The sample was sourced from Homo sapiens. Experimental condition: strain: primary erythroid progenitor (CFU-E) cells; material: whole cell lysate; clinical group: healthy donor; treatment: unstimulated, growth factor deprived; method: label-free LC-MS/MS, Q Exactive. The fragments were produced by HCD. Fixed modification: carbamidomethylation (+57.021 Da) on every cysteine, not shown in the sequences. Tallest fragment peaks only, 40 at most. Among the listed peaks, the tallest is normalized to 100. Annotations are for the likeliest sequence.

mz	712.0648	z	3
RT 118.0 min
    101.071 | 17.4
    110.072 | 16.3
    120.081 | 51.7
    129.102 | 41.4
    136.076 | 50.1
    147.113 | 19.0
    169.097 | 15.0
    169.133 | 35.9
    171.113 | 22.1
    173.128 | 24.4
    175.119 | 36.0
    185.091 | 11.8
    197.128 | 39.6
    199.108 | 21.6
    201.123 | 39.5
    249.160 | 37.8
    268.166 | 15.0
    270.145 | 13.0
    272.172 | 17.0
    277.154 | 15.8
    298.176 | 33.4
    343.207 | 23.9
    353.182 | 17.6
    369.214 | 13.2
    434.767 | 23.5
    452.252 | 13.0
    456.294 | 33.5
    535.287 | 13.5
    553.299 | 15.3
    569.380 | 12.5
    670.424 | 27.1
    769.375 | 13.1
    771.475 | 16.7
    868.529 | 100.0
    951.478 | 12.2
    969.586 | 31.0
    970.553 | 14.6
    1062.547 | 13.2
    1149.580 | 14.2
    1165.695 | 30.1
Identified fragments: 175.119 [y1]; 272.172 [y2]; 343.207 [y3]; 456.294 [y4]; 569.380 [y5]; 670.424 [y6]; 771.475 [y7]; 868.529 [y8]; 434.767 [y8++]; 1165.695 [y11]; 201.123 [b2]; 769.375 [b8]; 270.145 [b3-H2O]; 951.478 [b10-H2O]; 173.128 [a2]; 169.097 [int(PA)]; 169.133 [int(PV-CO)]; 171.113 [int(AV)]; 185.091 [int(PS)]; 197.128 [int(PV)]; 199.108 [int(TP)]; 268.166 [int(PAV)]; 298.176 [int(VTP)]; 353.182 [int(PSPA)]; 369.214 [int(PAVT)]; 452.252 [int(PSPAV)]; 553.299 [int(PSPAVT)]
Candidates, best first:
* LSSEPSPAVTPVTPTTLIAPR - very strong, 99%
Mods: none
Formula: C95H160N24O31
Precursor mass error: +2.1 ppm
Backbone bonds with an ion: 11 of 20
Organism: Homo sapiens
Precursor neutral mass: 2133.173 Da
Order taken from the database: L1-S2, S3-A8, V9-T10, P11-T13